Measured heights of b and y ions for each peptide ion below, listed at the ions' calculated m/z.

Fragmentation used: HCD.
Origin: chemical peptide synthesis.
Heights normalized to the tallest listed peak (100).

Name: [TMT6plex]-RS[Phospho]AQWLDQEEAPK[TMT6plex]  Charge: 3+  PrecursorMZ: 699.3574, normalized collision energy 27
237.168:12.0 "y2^2+"
272.686:2.0 "y3^2+"
277.138:2.0 "b2^2+"
376.276:11.0 "y1"
376.686:17.0 "b4^2+"
386.271:1.0 "b1"
465.758:2.0 "y6^2+"
469.726:22.0 "b5^2+"
473.328:99.0 "y2"
526.268:26.0 "b6^2+"
544.366:29.0 "y3"
583.781:100.0 "b7^2+"
647.811:26.0 "b8^2+"
672.854:5.0 "y9^2+"
673.408:38.0 "y4"
712.332:36.0 "b9^2+"
736.883:3.0 "y10^2+"
752.365:4.0 "b4"
772.401:3.0 "y11^2+"
776.853:36.0 "b10^2+"
802.451:13.0 "y5"
812.372:35.0 "b11^2+"
930.509:20.0 "y6"
938.445:2.0 "b5"
1045.536:10.0 "y7"
1051.529:2.0 "b6"
1158.620:3.0 "y8"
1166.556:2.0 "b7"
1344.700:1.0 "y9"

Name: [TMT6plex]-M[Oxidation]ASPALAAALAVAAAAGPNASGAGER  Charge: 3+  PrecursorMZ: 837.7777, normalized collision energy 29
175.119:5.5 "y1"
361.183:2.7 "y3"
489.242:2.7 "y5"
535.275:1.4 "b3"
576.274:2.7 "y6"
647.311:1.4 "y7"
703.365:4.1 "b5"
816.449:5.5 "b6"
858.406:45.2 "y9"
887.486:4.1 "b7"
915.428:100.0 "y10"
958.523:5.5 "b8"
986.465:49.3 "y11"
1029.560:8.2 "b9"
1057.502:34.2 "y12"
1128.539:28.8 "y13"
1142.644:4.1 "b10"
1199.576:20.6 "y14"
1213.681:2.7 "b11"
1298.645:9.6 "y15"
1312.750:1.4 "b12"
1369.682:5.5 "y16"

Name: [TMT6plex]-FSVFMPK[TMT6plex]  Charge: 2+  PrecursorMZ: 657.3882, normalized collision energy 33
376.276:11.0 "y1"
377.239:33.0 "b1"
464.271:26.0 "b2"
473.328:100.0 "y2"
563.339:26.0 "b3"
604.369:20.0 "y3"
710.407:27.0 "b4"
751.437:20.0 "y4"
841.448:23.0 "b5"
850.506:5.0 "y5"
937.538:12.0 "y6"

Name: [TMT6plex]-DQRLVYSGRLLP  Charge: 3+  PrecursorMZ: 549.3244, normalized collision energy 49
116.071:55.0 "y1"
229.155:5.0 "y2"
315.182:21.0 "b3^2+"
345.197:100.0 "b1"
371.724:6.0 "b4^2+"
421.258:9.0 "b5^2+"
473.256:19.0 "b2"
502.790:7.0 "b6^2+"
546.306:7.0 "b7^2+"
555.361:4.0 "y5"
574.817:8.0 "b8^2+"
629.357:2.0 "b3"
642.393:8.0 "y6"
651.388:5.0 "y11^2+"
709.409:3.0 "b10^2+"
805.457:13.0 "y7"
904.525:6.0 "y8"
1017.609:4.0 "y9"
1148.626:2.0 "b8"

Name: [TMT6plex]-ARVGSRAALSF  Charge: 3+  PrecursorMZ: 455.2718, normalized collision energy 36
166.086:100.0 "y1"
229.158:27.6 "b2^2+"
253.118:44.8 "y2"
301.207:6.9 "b1"
307.203:3.4 "b4^2+"
350.719:1.7 "b5^2+"
428.769:5.2 "b6^2+"
464.288:8.6 "b7^2+"
499.806:15.5 "b8^2+"
556.349:6.9 "b9^2+"
599.865:3.4 "b10^2+"
700.430:3.4 "b5"
808.431:13.8 "y8"
907.500:8.6 "y9"
998.606:3.4 "b8"

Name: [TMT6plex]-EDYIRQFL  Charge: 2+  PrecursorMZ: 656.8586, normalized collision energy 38
132.102:12.0 "y1"
279.170:15.0 "y2"
359.213:22.0 "b1"
407.229:2.0 "y3"
453.748:61.0 "b5^2+"
474.240:100.0 "b2"
517.777:15.0 "b6^2+"
563.330:11.0 "y4"
591.311:10.0 "b7^2+"
637.303:91.0 "b3"
676.414:7.0 "y5"
750.387:44.0 "b4"
839.477:51.0 "y6"
906.488:8.0 "b5"
954.504:17.0 "y7"

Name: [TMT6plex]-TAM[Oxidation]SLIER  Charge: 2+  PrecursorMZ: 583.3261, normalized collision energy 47
175.119:100.0 "y1"
304.162:9.0 "y2"
331.218:24.0 "b1"
402.255:22.0 "b2"
417.246:5.0 "y3"
530.330:26.0 "y4"
549.290:5.0 "b3"
617.362:15.0 "y5"
636.322:10.0 "b4"
749.406:2.0 "b5"